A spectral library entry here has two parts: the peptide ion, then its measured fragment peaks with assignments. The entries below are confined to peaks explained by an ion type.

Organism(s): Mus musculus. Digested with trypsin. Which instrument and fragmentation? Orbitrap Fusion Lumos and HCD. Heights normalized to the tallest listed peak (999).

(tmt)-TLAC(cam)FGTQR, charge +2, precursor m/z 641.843
230.1702 999 (cleaved tag)
675.3694 659 (b4)
120.0808 657 (F immonium)
175.1189 500 (y1)
515.3392 462 (b3)
952.4660 384 (y8)
331.2180 343 (b1)
839.3821 331 (y7)
879.4584 314 (b6)
444.3020 261 (b2)
822.4378 230 (b5)
768.3454 193 (y6)
794.4429 186 (a5)
980.5061 171 (b7)
608.3153 164 (y5)
303.2231 141 (a1)
647.3746 137 (a4)
286.1514 130 (y2-NH3)
632.8380 107 (p-H2O++)
158.0924 98 (y1-NH3)
How sure: 99%

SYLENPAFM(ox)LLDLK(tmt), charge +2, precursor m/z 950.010
489.3604 999 (y2)
223.1079 640 (a2)
376.2762 591 (y1)
604.3875 581 (y3)
251.1028 478 (b2)
717.4714 476 (y4)
830.5554 380 (y5)
1061.6636 337 (y7-CH4SO 13C)
913.5921 325 (y6-CH4SO)
230.1703 295 (cleaved tag)
1228.7506 279 (y9-CH4SO)
1060.6605 270 (y7-CH4SO)
243.1340 157 (int LE)
463.2014 150 (int PAFM(ox))
169.0972 143 (int PA)
316.1660 140 (int PAF)
136.0757 134 (Y immonium)
364.1872 132 (b3)
212.1031 105 (int NP)
1131.6975 100 (y8-CH4SO)
120.0808 98 (F immonium)
357.1774 89 (int LEN)
977.5897 87 (y6)
215.1391 78 (int LE-CO)
576.2858 77 (int PAFM(ox)L)
141.1023 77 (int PA-CO)
1125.6617 72 (y7 13C)
295.1114 70 (int FM(ox))
244.0929 69 (int EN)
1124.6571 63 (y7)
249.1600 61 (int YL-CO)
283.1405 58 (int NPA)
590.2470 54 (b5-NH3)
277.1548 52 (int YL)
226.0822 47 (int EN-H2O)
1292.7483 45 (y9)
493.2298 40 (b4)
1342.7911 39 (y10-CH4SO)
346.1763 37 (b3-H2O)
How sure: 99%

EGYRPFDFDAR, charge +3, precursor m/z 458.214
246.1561 999 (y2)
488.2255 797 (b4-H2O)
120.0808 421 (F immonium)
136.0757 357 (Y immonium)
175.1190 244 (y1)
361.1833 219 (y3)
847.3727 212 (b7-H2O)
217.1336 199 (int PF-CO)
508.2516 174 (y4)
623.2782 136 (y5)
360.1556 133 (int PFD)
158.0924 115 (y1-NH3)
229.1296 105 (y2-NH3)
235.1077 94 (int FD-CO)
867.3989 76 (y7)
770.3470 72 (y6)
263.1028 59 (int FD)
244.6164 58 (b4-H2O++)
516.2567 51 (int RPFD)
732.3463 51 (b6-H2O)
377.1935 43 (int GYR)
169.0608 40 (b2-H2O)
344.1567 39 (y3-NH3)
585.2782 35 (b5-H2O)
159.0764 33 (a2)
378.1298 32 (int DFD)
245.1285 32 (int PF)
157.1084 29 (y1-H2O)
332.1244 24 (b3-H2O)
320.1722 23 (int YR)
How sure: 99%